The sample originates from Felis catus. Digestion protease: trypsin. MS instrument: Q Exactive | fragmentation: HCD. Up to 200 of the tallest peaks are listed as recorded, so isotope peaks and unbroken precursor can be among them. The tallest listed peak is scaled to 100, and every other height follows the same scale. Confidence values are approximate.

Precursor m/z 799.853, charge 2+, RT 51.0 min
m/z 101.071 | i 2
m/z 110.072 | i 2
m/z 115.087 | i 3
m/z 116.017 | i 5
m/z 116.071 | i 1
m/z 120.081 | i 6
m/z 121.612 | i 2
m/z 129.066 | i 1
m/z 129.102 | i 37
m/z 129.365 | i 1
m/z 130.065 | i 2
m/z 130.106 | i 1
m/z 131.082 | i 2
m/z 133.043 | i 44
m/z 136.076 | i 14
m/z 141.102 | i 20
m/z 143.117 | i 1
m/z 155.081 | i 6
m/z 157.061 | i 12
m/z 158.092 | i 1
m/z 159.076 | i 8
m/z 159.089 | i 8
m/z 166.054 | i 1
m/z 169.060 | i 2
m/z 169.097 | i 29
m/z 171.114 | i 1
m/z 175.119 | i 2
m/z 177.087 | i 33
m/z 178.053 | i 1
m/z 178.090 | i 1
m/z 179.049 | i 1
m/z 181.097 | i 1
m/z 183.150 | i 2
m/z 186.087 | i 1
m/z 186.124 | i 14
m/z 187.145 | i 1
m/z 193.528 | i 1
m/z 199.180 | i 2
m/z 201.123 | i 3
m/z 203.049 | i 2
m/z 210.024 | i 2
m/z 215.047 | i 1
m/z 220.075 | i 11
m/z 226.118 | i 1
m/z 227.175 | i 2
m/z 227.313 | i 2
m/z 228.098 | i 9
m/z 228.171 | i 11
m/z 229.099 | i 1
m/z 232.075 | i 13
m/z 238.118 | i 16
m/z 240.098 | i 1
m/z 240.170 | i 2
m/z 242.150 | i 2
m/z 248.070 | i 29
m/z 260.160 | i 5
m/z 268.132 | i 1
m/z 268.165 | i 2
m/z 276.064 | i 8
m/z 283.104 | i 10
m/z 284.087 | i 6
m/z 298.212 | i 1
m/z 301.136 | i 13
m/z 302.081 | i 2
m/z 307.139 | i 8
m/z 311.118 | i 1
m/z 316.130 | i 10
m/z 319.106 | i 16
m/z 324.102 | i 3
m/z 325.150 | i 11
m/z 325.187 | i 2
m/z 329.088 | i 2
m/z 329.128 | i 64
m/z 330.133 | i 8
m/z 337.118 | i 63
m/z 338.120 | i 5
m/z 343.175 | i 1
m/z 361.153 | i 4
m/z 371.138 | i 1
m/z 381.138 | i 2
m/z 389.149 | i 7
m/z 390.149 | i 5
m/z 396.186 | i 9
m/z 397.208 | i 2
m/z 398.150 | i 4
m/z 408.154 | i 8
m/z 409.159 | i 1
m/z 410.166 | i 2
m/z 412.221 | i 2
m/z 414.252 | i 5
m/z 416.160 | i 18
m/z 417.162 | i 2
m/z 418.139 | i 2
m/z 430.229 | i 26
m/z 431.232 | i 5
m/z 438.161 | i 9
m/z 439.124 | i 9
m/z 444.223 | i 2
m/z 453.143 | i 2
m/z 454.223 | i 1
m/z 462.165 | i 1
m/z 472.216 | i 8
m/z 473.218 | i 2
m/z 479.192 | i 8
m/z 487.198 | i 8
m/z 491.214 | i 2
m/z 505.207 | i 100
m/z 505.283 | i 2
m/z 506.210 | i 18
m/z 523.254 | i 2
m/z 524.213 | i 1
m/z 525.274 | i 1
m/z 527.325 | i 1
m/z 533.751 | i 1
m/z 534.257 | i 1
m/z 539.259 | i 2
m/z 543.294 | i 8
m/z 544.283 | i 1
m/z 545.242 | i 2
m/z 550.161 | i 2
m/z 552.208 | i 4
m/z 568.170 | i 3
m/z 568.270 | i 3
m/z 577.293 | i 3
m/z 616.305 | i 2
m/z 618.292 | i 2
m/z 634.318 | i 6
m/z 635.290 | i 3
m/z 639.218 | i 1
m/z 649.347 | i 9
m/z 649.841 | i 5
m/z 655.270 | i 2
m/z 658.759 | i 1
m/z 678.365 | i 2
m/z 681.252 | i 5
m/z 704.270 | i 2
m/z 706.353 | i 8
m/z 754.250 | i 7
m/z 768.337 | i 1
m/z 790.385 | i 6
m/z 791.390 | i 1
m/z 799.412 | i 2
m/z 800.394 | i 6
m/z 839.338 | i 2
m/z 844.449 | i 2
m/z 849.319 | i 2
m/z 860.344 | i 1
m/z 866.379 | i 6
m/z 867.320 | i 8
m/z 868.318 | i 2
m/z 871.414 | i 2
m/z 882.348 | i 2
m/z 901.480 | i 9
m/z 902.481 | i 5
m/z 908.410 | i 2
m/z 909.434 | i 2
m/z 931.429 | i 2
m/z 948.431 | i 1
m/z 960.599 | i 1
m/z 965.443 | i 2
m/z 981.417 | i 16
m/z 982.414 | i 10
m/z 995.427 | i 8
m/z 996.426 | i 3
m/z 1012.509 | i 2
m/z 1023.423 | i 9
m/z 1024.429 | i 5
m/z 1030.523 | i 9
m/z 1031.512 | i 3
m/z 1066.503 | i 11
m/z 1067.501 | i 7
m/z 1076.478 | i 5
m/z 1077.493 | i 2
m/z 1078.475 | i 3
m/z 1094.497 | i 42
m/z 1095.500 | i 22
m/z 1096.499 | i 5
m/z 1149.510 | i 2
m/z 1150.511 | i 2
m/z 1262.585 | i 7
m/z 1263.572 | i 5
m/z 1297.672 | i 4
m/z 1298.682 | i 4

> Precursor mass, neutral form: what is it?
Neutral mass = 2 × (m/z − 1.00728) = 1597.691 Da.

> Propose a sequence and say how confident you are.
VKWEYC(+57.02)DIPAC(+57.02)SA
Conf.: secure, 99%
Could also be: none in contention

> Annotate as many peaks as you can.
133.043 immonium C(cam) | 136.076 immonium Y | 159.076 y2-H2O | 159.089 immonium W | 177.087 y2 | 178.090 y2 M+1 | 228.171 b2 | 319.106 y3-H2O | 329.128 int(PAC(+57.02)) | 330.133 int(PAC(+57.02)) M+1 | 337.118 y3 | 338.120 y3 M+1 | 389.149 int(C(+57.02)DI) | 397.208 int(DIPA) | 408.154 y4 | 409.159 y4 M+1 | 414.252 b3 | 416.160 int(PAC(+57.02)S) | 417.162 int(PAC(+57.02)S) M+1 | 444.223 int(KWE) | 453.143 int(EYC(+57.02)) | 479.192 int(WEY) | 487.198 y5-H2O | 491.214 b7^2 | 505.207 y5 | 506.210 y5 M+1 | 543.294 b4 | 552.208 int(YC(+57.02)DI) | 568.170 int(EYC(+57.02)D) | 618.292 y6 | 678.365 a5 | 706.353 b5 | 866.379 b6 | 981.417 b7 | 982.414 b7 M+1 | 1066.503 a8 | 1067.501 a8 M+1 | 1076.478 b8-H2O | 1094.497 b8 | 1095.500 b8 M+1 | 1096.499 b8 M+2 | 1262.585 b10

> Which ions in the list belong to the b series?
b2, b3, b4, b5, b6, b7, b8 and b10.